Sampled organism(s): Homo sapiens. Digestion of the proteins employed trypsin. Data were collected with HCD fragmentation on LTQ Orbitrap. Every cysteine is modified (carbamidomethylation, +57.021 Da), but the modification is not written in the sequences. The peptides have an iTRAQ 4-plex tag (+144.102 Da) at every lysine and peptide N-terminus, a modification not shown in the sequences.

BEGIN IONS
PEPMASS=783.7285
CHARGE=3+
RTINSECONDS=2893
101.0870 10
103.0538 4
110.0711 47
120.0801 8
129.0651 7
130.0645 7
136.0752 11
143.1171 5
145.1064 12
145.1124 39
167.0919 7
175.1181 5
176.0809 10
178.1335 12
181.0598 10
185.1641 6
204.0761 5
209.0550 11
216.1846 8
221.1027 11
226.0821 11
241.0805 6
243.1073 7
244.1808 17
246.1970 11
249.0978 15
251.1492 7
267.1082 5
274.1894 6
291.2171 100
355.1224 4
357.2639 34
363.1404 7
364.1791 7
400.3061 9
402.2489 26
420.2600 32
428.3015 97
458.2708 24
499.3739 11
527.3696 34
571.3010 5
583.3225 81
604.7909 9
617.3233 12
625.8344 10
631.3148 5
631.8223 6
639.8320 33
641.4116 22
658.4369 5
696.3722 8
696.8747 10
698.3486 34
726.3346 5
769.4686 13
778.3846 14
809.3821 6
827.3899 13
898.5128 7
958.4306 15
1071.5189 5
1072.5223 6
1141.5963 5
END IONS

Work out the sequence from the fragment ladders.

Neutral precursor mass: 2348.164 Da, from m/z 783.7285 at charge 3+.

Beginning at water plus a proton (19.018), read the y ions from the C-terminus:
y1 291.2171: +272.1993 = K(+144.10)
y2 420.2600: +129.0429 = E
y3 583.3225: +163.0625 = Y
y4 698.3486: +115.0261 = D
y5 827.3899: +129.0413 = E
y6 958.4306: +131.0407 = M
y7 1071.5189: +113.0883 = L/I
How far from the last y ion to MH+? 1277.65 = an unread stretch

Reading from the N-terminal end, the b series starts at a proton (1.007):
b1 244.1808: +243.1735 = V with the terminal +144.10
b2 357.2639: +113.0831 = L/I
b3 428.3015: +71.0376 = A
b4 527.3696: +99.0681 = V
b5 641.4116: +114.0420 = N
b6 769.4686: +128.0570 = Q
b7 898.5128: +129.0442 = E
b9 1141.5963: +243.0835 = maybe D + Q, or E + N, or G + W; order not shown

The complement of y 1071.5189 lies 137.06 from b 1141.5963: H

Result: VLAVNQE[243.0835 Da]HLMEDYEK, incomplete where a mass is shown. Each L may be isoleucine.

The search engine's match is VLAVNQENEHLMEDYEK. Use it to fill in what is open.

The gap of 243.0835 is NE, calculated 243.086.
Total: 2348.156 Da calculated, 2348.164 Da from the precursor.

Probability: 99%
Identified fragments:
291.2171  y1
420.2600  y2
583.3225  y3
698.3486  y4
827.3899  y5
958.4306  y6
1071.5189  y7
604.7909  y8^2
726.3346  y10^2
244.1808  b1
357.2639  b2
428.3015  b3
527.3696  b4
641.4116  b5
769.4686  b6
898.5128  b7
1141.5963  b9
639.8320  b10^2
696.3722  b11^2
274.1894  y1-17
402.2489  y2-18
809.3821  y5-18
631.3148  b10-17^2
216.1846  a1
400.3061  a3
499.3739  a4
243.1073  internal-NQ
249.0978  internal-EH-18
251.1492  internal-HL
267.1082  internal-EH
110.0711  imm(H)
136.0752  imm(Y)
631.8223  b10-17^2 iso1
696.8747  b11^2 iso1
1072.5223  y7 iso1